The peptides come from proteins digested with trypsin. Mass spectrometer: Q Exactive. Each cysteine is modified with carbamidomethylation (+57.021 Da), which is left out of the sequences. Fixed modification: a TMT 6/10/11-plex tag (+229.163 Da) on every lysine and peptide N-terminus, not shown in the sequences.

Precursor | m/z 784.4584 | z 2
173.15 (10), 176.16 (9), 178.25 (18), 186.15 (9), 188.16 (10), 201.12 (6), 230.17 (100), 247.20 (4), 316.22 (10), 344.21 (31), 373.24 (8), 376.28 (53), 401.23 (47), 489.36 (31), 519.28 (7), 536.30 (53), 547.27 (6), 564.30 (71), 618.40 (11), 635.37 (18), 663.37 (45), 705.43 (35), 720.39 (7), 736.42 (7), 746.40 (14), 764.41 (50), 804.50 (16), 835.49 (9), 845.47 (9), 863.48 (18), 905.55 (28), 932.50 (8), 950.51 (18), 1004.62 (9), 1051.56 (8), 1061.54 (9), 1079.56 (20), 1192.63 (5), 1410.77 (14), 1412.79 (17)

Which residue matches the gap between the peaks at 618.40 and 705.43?
A difference of 87.03 is observed; it matches serine (S), residue mass 87.03.

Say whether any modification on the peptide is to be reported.
None.

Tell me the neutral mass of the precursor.
The expression (m/z − 1.00728) × 2 evaluates to 1566.902 Da.

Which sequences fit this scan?
1) NGYVTVSEIK - very strong

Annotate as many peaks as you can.
int. VT (201.12) | whole tag (230.17) | a1 (316.22) | b1 (344.21) | a2 (373.24) | y1 (376.28) | b2 (401.23) | y2 (489.36) | a3 (536.30) | b3-17 (547.27) | b3 (564.30) | y3 (618.40) | a4 (635.37) | b4 (663.37) | y4 (705.43) | a5 (736.42) | b5-18 (746.40) | b5 (764.41) | y5 (804.50) | a6 (835.49) | b6-18 (845.47) | b6 (863.48) | y6 (905.55) | b7-18 (932.50) | b7 (950.51) | y7 (1004.62) | a8 (1051.56) | b8-18 (1061.54) | b8 (1079.56) | b9 (1192.63)

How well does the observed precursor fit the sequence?
Error in ppm: 0.0 (calculated m/z 784.4584).

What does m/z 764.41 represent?
Peak m/z 764.41 -> b5: the first 5 residues (NGYVT), charge 1+.

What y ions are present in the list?
y1, y2, y3, y4, y5, y6 and y7.

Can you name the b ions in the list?
b1, b2, b3, b4, b5, b6, b7, b8 and b9.